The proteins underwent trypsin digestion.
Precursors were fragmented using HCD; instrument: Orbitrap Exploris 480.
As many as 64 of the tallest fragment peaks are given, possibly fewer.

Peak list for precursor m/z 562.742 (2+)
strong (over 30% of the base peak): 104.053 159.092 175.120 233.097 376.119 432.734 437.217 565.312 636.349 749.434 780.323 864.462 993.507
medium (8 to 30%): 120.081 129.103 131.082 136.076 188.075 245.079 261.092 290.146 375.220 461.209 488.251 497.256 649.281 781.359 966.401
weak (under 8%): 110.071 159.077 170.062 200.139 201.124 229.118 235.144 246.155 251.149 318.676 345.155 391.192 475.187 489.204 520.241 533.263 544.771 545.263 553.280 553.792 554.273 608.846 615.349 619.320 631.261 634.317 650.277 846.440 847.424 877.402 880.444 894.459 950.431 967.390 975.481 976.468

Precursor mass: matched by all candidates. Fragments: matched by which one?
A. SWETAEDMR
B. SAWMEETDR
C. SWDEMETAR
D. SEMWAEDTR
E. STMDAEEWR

B.

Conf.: 0.99
Ion assignments:
104.053,immonium M
131.082,a2
159.077,b2
159.092,immonium W
175.120,y1
290.146,y2
345.155,b3
391.192,y3
475.187,y7-17^2
520.241,y4
631.261,y5-18
649.281,y5
780.323,y6
966.401,y7